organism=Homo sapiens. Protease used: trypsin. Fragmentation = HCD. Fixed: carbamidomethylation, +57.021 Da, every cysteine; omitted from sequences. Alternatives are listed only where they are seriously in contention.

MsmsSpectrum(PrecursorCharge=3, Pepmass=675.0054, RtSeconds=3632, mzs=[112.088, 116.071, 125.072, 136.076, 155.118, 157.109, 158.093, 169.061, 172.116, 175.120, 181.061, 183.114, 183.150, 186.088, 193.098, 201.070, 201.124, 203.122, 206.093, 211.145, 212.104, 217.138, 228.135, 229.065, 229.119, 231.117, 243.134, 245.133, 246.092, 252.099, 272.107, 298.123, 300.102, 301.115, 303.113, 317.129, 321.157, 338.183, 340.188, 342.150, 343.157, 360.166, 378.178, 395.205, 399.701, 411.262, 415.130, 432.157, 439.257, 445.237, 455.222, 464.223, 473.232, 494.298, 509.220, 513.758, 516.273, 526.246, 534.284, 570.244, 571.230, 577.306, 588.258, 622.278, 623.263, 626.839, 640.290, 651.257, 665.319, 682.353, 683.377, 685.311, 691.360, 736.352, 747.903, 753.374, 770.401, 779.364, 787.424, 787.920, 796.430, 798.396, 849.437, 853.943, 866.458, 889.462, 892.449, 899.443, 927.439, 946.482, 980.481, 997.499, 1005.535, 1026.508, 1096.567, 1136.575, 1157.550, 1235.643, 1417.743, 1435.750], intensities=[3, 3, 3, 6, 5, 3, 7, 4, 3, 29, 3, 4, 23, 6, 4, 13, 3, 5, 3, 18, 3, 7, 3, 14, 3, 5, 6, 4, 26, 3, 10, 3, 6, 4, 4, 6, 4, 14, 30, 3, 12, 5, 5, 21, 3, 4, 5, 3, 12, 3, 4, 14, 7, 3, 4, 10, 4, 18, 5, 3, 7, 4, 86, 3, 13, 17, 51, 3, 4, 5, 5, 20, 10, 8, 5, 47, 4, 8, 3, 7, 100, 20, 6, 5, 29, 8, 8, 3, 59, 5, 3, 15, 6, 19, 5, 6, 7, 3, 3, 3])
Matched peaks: 175.120 [y_1], 338.183 [y_2], 395.205 [y_3], 526.246 [y_4], 640.290 [y_5], 753.374 [y_6], 866.458 [y_7], 997.499 [y_8], 1096.567 [y_9], 1435.750 [y_12], 473.232 [b_4], 588.258 [b_5], 685.311 [b_6], 343.157 [b_6²⁺], 798.396 [b_7], 399.701 [b_7²⁺], 927.439 [b_8], 464.223 [b_8²⁺], 1026.508 [b_9], 513.758 [b_9²⁺], 1157.550 [b_10], 157.109 [y_1-H2O], 158.093 [y_1-NH3], 321.157 [y_2-NH3], 378.178 [y_3-NH3], 509.220 [y_4-NH3], 623.263 [y_5-NH3], 736.352 [y_6-NH3], 849.437 [y_7-NH3], 980.481 [y_8-NH3], 1417.743 [y_12-H2O], 455.222 [b_4-H2O], 570.244 [b_5-H2O], 571.230 [b_5-NH3], 445.237 [a_4], 770.401 [a_7], 899.443 [a_8], 183.150 [int PL-CO], 186.088 [int NA], 201.124 [int EV-CO], 203.122 [int VM-CO], 211.145 [int PL], 217.138 [int ML-CO], 228.135 [int LN], 229.119 [int EV], 231.117 [int VM], 243.134 [int LE], 245.133 [int ML], 246.092 [int MN], 301.115 [int NAD], 303.113 [int NMG], 317.129 [int MNA], 340.188 [int PLE], 432.157 [int MNAD], 439.257 [int PLEV], 683.377 [int PLEVML], 112.088 [R-NH3 immonium], 136.076 [Y immonium]
Potential peptides:
#1 RMNADPLEVMLLNMGYR [very strong, 99%]
Modifications: none; Elemental formula: C86H143N25O25S3; Error: +4.7 ppm; Share of listed intensity explained: 70%; Bond coverage: 13 of 16; Protein: WD and tetratricopeptide repeats protein 1 (WDTC1, Q8N5D0); Residues: 634-650; Protein's organism: Homo sapiens; Order taken from the database: R1-A4